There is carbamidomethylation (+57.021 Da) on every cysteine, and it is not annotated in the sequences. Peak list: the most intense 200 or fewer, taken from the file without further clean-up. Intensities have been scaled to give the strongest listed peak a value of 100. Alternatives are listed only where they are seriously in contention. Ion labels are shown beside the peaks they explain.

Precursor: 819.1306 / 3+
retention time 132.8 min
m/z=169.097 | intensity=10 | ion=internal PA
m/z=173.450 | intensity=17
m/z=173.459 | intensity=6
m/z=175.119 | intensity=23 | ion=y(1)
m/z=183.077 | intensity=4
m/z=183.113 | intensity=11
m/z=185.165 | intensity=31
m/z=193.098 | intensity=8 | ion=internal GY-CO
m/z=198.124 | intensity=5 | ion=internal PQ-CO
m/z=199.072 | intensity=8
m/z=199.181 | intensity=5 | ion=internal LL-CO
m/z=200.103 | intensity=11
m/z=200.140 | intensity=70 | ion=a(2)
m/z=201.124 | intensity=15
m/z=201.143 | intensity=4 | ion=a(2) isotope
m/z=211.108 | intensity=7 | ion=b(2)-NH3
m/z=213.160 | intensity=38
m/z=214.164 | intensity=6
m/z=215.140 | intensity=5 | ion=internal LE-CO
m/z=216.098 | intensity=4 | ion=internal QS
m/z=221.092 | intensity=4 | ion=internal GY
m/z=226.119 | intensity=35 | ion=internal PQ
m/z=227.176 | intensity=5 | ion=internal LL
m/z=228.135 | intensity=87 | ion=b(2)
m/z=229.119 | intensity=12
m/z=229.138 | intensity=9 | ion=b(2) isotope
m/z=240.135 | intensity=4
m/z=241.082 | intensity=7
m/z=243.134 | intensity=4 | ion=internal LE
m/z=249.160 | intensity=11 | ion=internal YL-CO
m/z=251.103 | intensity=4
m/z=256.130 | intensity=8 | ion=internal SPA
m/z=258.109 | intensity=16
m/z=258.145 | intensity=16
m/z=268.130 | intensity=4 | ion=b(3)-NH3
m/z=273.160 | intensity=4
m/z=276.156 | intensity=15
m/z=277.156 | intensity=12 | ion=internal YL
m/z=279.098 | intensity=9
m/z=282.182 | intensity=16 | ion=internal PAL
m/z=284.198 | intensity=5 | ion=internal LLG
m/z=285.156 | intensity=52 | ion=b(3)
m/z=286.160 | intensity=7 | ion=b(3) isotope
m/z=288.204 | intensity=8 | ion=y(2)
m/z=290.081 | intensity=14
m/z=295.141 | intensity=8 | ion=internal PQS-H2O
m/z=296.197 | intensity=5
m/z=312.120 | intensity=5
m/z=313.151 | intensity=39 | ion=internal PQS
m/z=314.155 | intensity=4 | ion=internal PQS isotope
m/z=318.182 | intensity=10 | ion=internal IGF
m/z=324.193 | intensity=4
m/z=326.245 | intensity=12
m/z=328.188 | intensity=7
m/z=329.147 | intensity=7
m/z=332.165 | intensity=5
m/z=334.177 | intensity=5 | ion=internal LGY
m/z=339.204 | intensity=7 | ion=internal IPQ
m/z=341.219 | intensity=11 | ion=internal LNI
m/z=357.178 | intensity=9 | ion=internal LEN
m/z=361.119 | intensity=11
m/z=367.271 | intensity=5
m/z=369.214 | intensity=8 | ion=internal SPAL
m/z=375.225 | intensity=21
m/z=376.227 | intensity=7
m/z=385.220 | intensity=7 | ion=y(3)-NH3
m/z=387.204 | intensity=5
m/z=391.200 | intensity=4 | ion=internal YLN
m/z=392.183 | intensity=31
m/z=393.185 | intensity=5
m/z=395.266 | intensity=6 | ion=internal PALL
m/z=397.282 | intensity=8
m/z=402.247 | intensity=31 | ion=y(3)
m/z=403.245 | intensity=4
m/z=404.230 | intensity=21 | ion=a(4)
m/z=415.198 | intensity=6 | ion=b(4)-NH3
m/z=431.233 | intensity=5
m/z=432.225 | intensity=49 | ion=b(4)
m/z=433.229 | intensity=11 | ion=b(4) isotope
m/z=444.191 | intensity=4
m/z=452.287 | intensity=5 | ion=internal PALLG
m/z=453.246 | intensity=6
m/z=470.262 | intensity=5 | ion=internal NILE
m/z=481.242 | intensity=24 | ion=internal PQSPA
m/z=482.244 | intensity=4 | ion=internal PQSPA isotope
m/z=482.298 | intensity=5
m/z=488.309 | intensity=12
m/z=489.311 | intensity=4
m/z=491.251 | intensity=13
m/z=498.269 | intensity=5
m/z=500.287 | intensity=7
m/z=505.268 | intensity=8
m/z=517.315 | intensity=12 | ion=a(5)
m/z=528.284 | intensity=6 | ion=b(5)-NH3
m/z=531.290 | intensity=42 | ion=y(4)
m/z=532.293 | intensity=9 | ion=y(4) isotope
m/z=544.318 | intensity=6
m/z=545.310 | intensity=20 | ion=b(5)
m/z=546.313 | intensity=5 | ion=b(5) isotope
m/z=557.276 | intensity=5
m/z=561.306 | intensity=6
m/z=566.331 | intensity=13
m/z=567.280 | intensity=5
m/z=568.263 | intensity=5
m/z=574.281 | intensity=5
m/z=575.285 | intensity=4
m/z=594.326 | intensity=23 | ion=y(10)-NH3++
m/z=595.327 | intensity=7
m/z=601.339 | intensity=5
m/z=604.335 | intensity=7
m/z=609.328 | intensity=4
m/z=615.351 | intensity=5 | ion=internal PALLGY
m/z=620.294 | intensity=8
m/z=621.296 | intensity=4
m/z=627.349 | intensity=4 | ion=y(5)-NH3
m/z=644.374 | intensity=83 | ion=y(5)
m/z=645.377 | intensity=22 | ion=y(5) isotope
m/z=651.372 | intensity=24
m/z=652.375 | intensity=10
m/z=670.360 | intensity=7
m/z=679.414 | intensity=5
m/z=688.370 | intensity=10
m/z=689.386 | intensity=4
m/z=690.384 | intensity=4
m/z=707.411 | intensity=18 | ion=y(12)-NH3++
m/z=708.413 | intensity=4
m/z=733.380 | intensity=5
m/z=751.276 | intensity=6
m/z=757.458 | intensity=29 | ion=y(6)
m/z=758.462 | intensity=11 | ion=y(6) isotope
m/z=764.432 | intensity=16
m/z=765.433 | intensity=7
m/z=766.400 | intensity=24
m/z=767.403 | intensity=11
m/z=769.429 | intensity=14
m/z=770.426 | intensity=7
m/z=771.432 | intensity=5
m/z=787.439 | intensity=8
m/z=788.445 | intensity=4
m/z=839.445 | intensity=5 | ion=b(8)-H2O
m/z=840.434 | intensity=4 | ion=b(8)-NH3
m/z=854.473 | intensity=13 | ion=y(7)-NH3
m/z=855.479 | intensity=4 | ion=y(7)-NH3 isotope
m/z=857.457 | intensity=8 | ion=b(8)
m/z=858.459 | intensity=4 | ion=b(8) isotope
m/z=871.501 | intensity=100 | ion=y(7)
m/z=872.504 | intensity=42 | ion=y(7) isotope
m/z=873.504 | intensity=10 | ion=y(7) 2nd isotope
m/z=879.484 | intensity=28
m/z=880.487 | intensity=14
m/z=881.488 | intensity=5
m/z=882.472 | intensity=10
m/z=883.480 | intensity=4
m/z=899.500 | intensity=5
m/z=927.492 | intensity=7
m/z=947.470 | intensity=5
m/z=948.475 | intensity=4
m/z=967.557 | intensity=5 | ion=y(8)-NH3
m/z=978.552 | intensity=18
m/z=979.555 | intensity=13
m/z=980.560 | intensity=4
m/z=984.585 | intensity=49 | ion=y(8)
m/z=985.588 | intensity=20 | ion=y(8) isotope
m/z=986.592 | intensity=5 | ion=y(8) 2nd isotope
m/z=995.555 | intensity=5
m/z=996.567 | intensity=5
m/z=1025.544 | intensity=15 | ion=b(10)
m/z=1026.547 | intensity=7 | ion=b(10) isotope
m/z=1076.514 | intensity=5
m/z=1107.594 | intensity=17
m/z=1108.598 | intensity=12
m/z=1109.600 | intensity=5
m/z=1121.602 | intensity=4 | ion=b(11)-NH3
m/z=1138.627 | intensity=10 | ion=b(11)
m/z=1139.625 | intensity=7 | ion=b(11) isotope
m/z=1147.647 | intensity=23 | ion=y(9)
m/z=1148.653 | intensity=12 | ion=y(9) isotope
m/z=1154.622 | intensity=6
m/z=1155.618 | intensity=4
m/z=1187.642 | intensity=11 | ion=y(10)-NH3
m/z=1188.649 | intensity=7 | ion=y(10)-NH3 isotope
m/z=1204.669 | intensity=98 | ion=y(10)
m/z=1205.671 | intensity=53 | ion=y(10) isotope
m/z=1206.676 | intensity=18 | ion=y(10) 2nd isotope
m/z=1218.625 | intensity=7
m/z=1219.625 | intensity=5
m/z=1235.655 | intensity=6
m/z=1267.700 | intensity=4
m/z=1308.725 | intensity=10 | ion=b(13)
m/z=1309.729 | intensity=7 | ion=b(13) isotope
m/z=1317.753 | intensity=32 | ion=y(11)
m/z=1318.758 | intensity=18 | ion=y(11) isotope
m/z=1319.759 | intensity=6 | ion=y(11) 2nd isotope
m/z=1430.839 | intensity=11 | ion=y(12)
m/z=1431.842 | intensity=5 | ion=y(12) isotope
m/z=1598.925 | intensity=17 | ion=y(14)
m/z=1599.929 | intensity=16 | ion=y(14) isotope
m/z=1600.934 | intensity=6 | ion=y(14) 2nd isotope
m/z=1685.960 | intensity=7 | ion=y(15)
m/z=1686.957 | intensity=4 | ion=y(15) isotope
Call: NIGFIPQSPALLGYLNILENIR [very high]
Monoisotopic mass: 2454.3635 Da; Explained intensity: 64%; Bonds covered: 18 of 21; Protein match: ABC transporter, ATP-binding protein (HMPREF0397_0843, D5RCA8); Protein positions: 84-105

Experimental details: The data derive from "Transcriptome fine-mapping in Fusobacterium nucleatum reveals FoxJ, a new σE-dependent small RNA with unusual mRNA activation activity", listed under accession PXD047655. Sample species: Fusobacterium nucleatum subsp. nucleatum ATCC 23726. Experimental condition: strain: ATCC 23726; material: cells; genome: NZ_CP028109.1. The protease here was trypsin. The peptide ions were fragmented by HCD; the mass spectrometer was Orbitrap Fusion.